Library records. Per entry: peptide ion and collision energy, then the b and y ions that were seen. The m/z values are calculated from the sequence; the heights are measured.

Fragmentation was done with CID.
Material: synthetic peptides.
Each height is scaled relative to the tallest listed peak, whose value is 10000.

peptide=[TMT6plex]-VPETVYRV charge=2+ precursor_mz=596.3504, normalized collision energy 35
329.239 ... 5000 (b1)
437.251 ... 100 (y3)
536.319 ... 200 (y4)
537.811 ... 1600 (b7++)
555.334 ... 1600 (b3)
637.367 ... 2000 (y5)
656.382 ... 600 (b4)
755.450 ... 1700 (b5)
766.409 ... 200 (y6)
863.462 ... 10000 (y7)
918.513 ... 700 (b6)

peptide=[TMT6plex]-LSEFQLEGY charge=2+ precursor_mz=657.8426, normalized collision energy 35
239.103 ... 2609 (y2)
343.254 ... 652 (b1)
368.145 ... 1957 (y3)
430.286 ... 217 (b2)
481.229 ... 2609 (y4)
559.329 ... 1740 (b3)
609.288 ... 1087 (y5)
706.397 ... 2174 (b4)
756.356 ... 652 (y6)
834.456 ... 10000 (b5)
947.540 ... 6741 (b6)
972.431 ... 217 (y8)
1076.583 ... 6959 (b7)
1133.604 ... 2609 (b8)

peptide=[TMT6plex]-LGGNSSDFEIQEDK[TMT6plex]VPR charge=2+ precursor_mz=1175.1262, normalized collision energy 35
343.254 ... 100 (b1)
400.276 ... 100 (b2)
457.297 ... 800 (b3)
571.340 ... 700 (b4)
607.359 ... 100 (y8++)
658.372 ... 400 (b5)
728.498 ... 10000 (y4)
745.404 ... 1400 (b6)
843.525 ... 2600 (y5)
846.444 ... 200 (y12++)
860.431 ... 7300 (b7)
889.960 ... 200 (y13++)
946.981 ... 200 (y14++)
972.568 ... 700 (y6)
975.492 ... 400 (y15++)
990.010 ... 800 (b14++)
1004.003 ... 1300 (y16++)
1007.500 ... 800 (b8)
1039.544 ... 1500 (b15++)
1088.070 ... 600 (b16++)
1100.626 ... 1400 (y7)
1136.542 ... 2900 (b9)
1213.710 ... 1801 (y8)
1249.626 ... 1200 (b10)
1342.753 ... 500 (y9)
1377.685 ... 600 (b11)
1489.821 ... 7402 (y10)
1506.727 ... 1500 (b12)
1604.848 ... 1300 (y11)
1621.754 ... 8501 (b13)
1691.880 ... 500 (y12)
1778.912 ... 500 (y13)
1892.955 ... 100 (y14)
1949.977 ... 200 (y15)
1979.012 ... 400 (b14)

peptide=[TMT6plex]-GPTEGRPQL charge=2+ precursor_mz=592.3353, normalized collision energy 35
287.192 ... 1379 (b1)
357.213 ... 2413 (y3)
400.717 ... 1035 (y7++)
414.232 ... 6553 (b6++)
485.292 ... 1379 (b3)
513.314 ... 1724 (y4)
526.788 ... 3794 (b8++)
570.336 ... 10000 (y5)
614.335 ... 6895 (b4)
671.356 ... 1035 (b5)
699.378 ... 345 (y6)
827.457 ... 1724 (b6)
897.479 ... 2413 (y8)

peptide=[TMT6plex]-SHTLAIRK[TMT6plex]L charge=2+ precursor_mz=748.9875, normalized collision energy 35
317.202 ... 1000 (b1)
454.261 ... 900 (b2)
471.837 ... 500 (y6++)
489.360 ... 1400 (y2)
504.811 ... 500 (b7++)
522.361 ... 700 (y7++)
555.309 ... 800 (b3)
590.890 ... 1801 (y8++)
645.461 ... 1100 (y3)
668.393 ... 1500 (b4)
683.440 ... 5898 (b8++)
739.430 ... 10000 (b5)
758.545 ... 1100 (y4)
829.582 ... 1600 (y5)
852.514 ... 900 (b6)
942.666 ... 1899 (y6)
1008.615 ... 800 (b7)
1043.714 ... 1899 (y7)
1180.773 ... 1200 (y8)

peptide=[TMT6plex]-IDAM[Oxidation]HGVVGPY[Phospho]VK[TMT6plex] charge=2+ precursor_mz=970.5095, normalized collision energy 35
343.254 ... 400 (b1)
376.276 ... 1700 (y1)
458.281 ... 2800 (b2)
475.344 ... 300 (y2)
529.318 ... 600 (b3)
563.300 ... 200 (b9++)
611.826 ... 200 (b10++)
632.836 ... 200 (y9++)
676.354 ... 600 (b4)
706.354 ... 200 (y10++)
718.374 ... 400 (y3)
733.341 ... 200 (b11++)
741.872 ... 500 (y11++)
782.875 ... 300 (b12++)
799.386 ... 600 (y12++)
813.413 ... 2300 (b5)
815.427 ... 2700 (y4)
870.434 ... 1500 (b6)
872.448 ... 10000 (y5)
971.516 ... 100 (y6)
1068.571 ... 5298 (b8)
1070.585 ... 700 (y7)
1125.592 ... 1500 (b9)
1127.606 ... 1600 (y8)
1264.665 ... 800 (y9)
1411.701 ... 200 (y10)
1465.675 ... 300 (b11)
1482.738 ... 1400 (y11)
1564.743 ... 800 (b12)
1597.765 ... 200 (y12)

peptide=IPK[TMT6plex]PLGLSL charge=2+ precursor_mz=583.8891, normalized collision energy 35
211.144 ... 400 (b2)
219.134 ... 800 (y2)
332.218 ... 100 (y3)
333.231 ... 300 (b4++)
389.239 ... 200 (y4)
389.773 ... 600 (b5++)
418.284 ... 4399 (b6++)
474.826 ... 4199 (b7++)
478.821 ... 700 (y7++)
502.324 ... 300 (y5)
518.342 ... 7598 (b8++)
527.347 ... 10000 (y8++)
568.402 ... 8501 (b3)
599.376 ... 5801 (y6)
665.455 ... 400 (b4)
778.539 ... 1000 (b5)
835.560 ... 1000 (b6)
948.644 ... 1300 (b7)
956.634 ... 700 (y7)
1053.687 ... 200 (y8)

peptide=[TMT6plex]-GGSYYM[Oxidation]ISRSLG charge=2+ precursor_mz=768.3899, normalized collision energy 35
276.155 ... 247 (y3)
287.192 ... 988 (b1)
316.690 ... 494 (y6++)
344.213 ... 1357 (b2)
431.245 ... 2469 (b3)
432.257 ... 2222 (y4)
471.739 ... 741 (y8++)
519.289 ... 3333 (y5)
594.308 ... 6172 (b4)
596.787 ... 741 (y10++)
625.298 ... 4321 (y11++)
630.816 ... 9136 (b9++)
632.373 ... 3704 (y6)
674.332 ... 6665 (b10++)
730.874 ... 10000 (b11++)
757.372 ... 4568 (b5)
779.408 ... 988 (y7)
904.407 ... 5928 (b6)
942.471 ... 2222 (y8)
1017.491 ... 4568 (b7)
1104.523 ... 1975 (b8)
1105.535 ... 1729 (y9)
1192.567 ... 617 (y10)
1249.588 ... 1729 (y11)
1260.624 ... 370 (b9)

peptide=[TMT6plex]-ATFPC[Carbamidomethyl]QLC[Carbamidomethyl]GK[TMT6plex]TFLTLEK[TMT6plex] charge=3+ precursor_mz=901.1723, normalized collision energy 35
301.207 ... 1111 (b1)
376.276 ... 3174 (y1)
402.255 ... 1428 (b2)
490.305 ... 159 (y6++)
505.318 ... 1587 (y2)
540.829 ... 159 (y7++)
549.323 ... 2063 (b3)
618.402 ... 1428 (y3)
646.376 ... 159 (b4)
719.450 ... 2856 (y4)
747.968 ... 1746 (y9++)
806.407 ... 793 (b5)
811.433 ... 3650 (b10++)
827.984 ... 2698 (y10++)
832.534 ... 1587 (y5)
861.957 ... 2856 (b11++)
884.526 ... 2222 (y11++)
934.465 ... 952 (b6)
935.491 ... 2539 (b12++)
948.555 ... 952 (y12++)
979.603 ... 1270 (y6)
992.033 ... 1746 (b13++)
1028.570 ... 793 (y13++)
1042.557 ... 1587 (b14++)
1047.549 ... 476 (b7)
1077.097 ... 10000 (y14++)
1080.650 ... 2063 (y7)
1099.099 ... 1904 (b15++)
1150.631 ... 3174 (y15++)
1163.621 ... 2698 (b16++)
1201.155 ... 4126 (y16++)
1207.580 ... 635 (b8)
1264.602 ... 2063 (b9)
1494.930 ... 635 (y9)
1768.044 ... 159 (y11)

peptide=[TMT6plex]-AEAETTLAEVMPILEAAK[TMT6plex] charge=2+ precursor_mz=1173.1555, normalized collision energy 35
376.276 ... 900 (y1)
430.250 ... 1100 (b2)
447.313 ... 700 (y2)
501.287 ... 700 (b3)
518.350 ... 1400 (y3)
630.330 ... 2100 (b4)
647.393 ... 800 (y4)
731.377 ... 1500 (b5)
760.477 ... 1600 (y5)
832.425 ... 2700 (b6)
873.561 ... 400 (y6)
945.509 ... 3899 (b7)
970.613 ... 10000 (y7)
1016.546 ... 5498 (b8)
1101.654 ... 7598 (y8)
1145.589 ... 5801 (b9)
1200.722 ... 2900 (y9)
1244.657 ... 7202 (b10)
1329.765 ... 3601 (y10)
1375.698 ... 4800 (b11)
1400.802 ... 3799 (y11)
1513.886 ... 1500 (y12)
1585.834 ... 300 (b13)
1614.934 ... 1200 (y13)
1698.919 ... 400 (b14)
1715.981 ... 1100 (y14)
1827.961 ... 400 (b15)
1845.024 ... 200 (y15)
1898.998 ... 200 (b16)
1916.061 ... 300 (y16)
1970.035 ... 200 (b17)

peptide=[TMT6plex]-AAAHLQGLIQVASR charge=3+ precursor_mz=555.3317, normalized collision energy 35
175.119 ... 300 (y1)
262.151 ... 700 (y2)
290.674 ... 8901 (b4++)
301.207 ... 400 (b1)
333.188 ... 1400 (y3)
347.216 ... 3401 (b5++)
372.244 ... 1000 (b2)
411.245 ... 8701 (b6++)
432.257 ... 1600 (y4)
439.756 ... 10000 (b7++)
443.282 ... 6001 (b3)
486.285 ... 300 (y9++)
496.298 ... 8198 (b8++)
542.827 ... 2600 (y10++)
560.315 ... 1400 (y5)
580.340 ... 7598 (b4)
611.357 ... 300 (y11++)
616.869 ... 3201 (b10++)
666.404 ... 1700 (b11++)
673.399 ... 5698 (y6)
693.424 ... 2900 (b5)
701.922 ... 1000 (b12++)
745.438 ... 300 (b13++)
786.483 ... 1100 (y7)
821.483 ... 200 (b6)
843.505 ... 8198 (y8)
971.563 ... 3601 (y9)
1084.647 ... 500 (y10)

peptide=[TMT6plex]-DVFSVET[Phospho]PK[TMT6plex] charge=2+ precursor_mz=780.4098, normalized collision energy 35
345.197 ... 500 (b1)
376.276 ... 1000 (y1)
444.266 ... 400 (b2)
473.328 ... 10000 (y2)
558.781 ... 100 (y7++)
591.334 ... 700 (b3)
608.315 ... 200 (y8++)
654.343 ... 400 (y3)
678.366 ... 600 (b4)
882.453 ... 200 (y5)
906.477 ... 700 (b6)
969.486 ... 300 (y6)
1087.491 ... 100 (b7)
1116.554 ... 200 (y7)
1184.544 ... 200 (b8)
1215.622 ... 300 (y8)

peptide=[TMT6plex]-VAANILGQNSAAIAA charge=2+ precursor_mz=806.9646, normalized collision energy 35
329.239 ... 909 (b1)
345.213 ... 1819 (y4)
400.276 ... 1819 (b2)
416.250 ... 909 (y5)
471.313 ... 1819 (b3)
585.356 ... 1819 (b4)
617.325 ... 5455 (y7)
698.440 ... 10000 (b5)
745.384 ... 1819 (y8)
811.524 ... 7275 (b6)
868.545 ... 1819 (b7)
915.489 ... 1819 (y10)
996.604 ... 8185 (b8)
1110.647 ... 2728 (b9)
1197.679 ... 909 (b10)
1268.716 ... 2728 (b11)
1339.753 ... 3638 (b12)